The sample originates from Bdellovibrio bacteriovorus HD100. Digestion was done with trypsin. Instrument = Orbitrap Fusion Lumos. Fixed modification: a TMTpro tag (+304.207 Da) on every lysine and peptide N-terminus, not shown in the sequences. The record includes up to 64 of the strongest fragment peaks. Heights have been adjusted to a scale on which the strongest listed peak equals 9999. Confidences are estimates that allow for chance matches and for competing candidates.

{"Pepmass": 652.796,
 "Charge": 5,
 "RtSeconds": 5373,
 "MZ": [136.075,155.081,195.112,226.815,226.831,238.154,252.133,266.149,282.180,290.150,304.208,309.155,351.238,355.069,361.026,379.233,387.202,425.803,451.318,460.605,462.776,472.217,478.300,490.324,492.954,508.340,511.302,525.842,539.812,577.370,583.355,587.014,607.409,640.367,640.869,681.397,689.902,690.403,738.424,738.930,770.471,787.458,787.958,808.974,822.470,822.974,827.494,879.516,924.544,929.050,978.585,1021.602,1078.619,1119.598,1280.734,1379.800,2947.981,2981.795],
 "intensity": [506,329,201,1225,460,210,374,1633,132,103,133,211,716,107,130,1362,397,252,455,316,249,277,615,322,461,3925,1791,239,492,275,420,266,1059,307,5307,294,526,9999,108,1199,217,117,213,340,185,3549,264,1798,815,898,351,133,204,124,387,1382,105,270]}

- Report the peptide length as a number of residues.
  The peptide is 23 residues long.

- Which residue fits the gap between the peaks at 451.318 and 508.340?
  The gap equals 57.022 and corresponds to glycine (G), which has a residue mass of 57.021.

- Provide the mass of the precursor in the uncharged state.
  Neutral mass = 5 × (m/z − 1.00728) = 3258.944 Da.

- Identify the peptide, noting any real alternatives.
  1. LKEADDVPPAIVVLIGPPGYVGK (0.99)

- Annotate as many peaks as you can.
  136.075 -> Imm-Y | 155.081 -> int. GP | 195.112 -> int. PP | 252.133 -> int. GPP | 266.149 -> int. PPA | 282.180 -> int. PAI | 304.208 -> y3++ | 309.155 -> int. GPPG | 379.233 -> int. PPAI | 425.803 -> b2++ | 451.318 -> y1 | 462.776 -> y6++ | 478.300 -> int. PPAIV | 490.324 -> b3++ | 508.340 -> y2 | 511.302 -> y7++ | 525.842 -> b4++ | 539.812 -> y8++ | 577.370 -> int. PPAIVV | 583.355 -> b5++ | 607.409 -> y3 | 640.869 -> b6++ | 681.397 -> b7-H2O++ | 690.403 -> b7++ | 738.930 -> b8++ | 770.471 -> y4 | 787.458 -> b9++ | 787.958 -> b9++ isotope | 822.974 -> b10++ | 827.494 -> y5 | 879.516 -> b11++ | 924.544 -> y6 | 929.050 -> b12++ | 978.585 -> b13++ | 1021.602 -> y7 | 1078.619 -> y8 | 1280.734 -> b6 | 1379.800 -> b7

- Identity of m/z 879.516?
  That peak, m/z 879.516, is b11++: the first 11 residues (LKEADDVPPAI), charge 2+.

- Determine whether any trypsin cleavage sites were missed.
  Count: 1. Location: after K2.